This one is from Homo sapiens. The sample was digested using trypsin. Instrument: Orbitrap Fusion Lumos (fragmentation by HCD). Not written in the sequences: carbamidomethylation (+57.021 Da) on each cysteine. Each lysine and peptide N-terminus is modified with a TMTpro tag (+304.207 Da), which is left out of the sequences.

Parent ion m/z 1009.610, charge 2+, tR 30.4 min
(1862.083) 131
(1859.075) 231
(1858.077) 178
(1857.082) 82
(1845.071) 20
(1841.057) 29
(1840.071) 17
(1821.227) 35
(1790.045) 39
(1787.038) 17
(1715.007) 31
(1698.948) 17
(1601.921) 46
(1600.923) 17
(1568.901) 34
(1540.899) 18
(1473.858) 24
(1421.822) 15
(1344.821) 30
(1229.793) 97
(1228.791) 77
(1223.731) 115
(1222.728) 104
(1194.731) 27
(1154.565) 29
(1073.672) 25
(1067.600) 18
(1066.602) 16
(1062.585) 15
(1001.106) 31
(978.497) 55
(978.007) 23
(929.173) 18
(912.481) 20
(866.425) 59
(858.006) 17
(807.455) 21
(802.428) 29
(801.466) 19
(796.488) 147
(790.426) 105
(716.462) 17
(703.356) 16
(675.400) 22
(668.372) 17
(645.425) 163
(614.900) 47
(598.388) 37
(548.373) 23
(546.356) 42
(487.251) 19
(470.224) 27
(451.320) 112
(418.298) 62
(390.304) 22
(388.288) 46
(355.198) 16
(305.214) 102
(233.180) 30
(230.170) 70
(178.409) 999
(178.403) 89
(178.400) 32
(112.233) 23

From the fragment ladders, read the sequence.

The 2+ precursor ion, m/z 1009.610, has neutral mass 2017.205 Da.

The y-ion series, read from the C-terminus, with a start of 19.018 (water plus a proton):
y1 451.320: +432.302 = K(+304.21)
y2 598.388: +147.068 = F
y4 796.488: +198.100 = a gap that fits P + T (order open)
y5 1228.791: +432.303 = K(+304.21)
y ion 1600.923: +372.132 = a gap, left open
From the last y ion to the whole peptide (MH+): 417.29 = L/I with the terminal +304.21

b ladder as read from the N-terminus, with a proton (1.007) as the base:
b1 418.298: +417.291 = L/I with the terminal +304.21
b2 546.356: +128.058 = Q
b3 675.400: +129.044 = E
b4 790.426: +115.026 = D
b5 1222.728: +432.302 = K(+304.21)

So far the sequence reads LQEDK<gap 198.100>FK, with masses in place of the unread parts. Each L may be isoleucine.

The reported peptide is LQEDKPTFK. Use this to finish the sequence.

PT weighs 198.100, for the gap of 198.100.
Total: 2017.203 Da calculated, 2017.205 Da from the precursor.

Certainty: confident
What each peak is: 305.214 = cleaved tag, 390.304 = a1, 418.298 = b1, 451.320 = y1, 546.356 = b2, 598.388 = y2, 614.900 = y5^2+, 675.400 = b3, 790.426 = b4, 796.488 = y4, 1194.731 = a5, 1222.728 = b5, 1223.731 = b5 iso1, 1228.791 = y5, 1229.793 = y5 iso1, 1600.923 = y8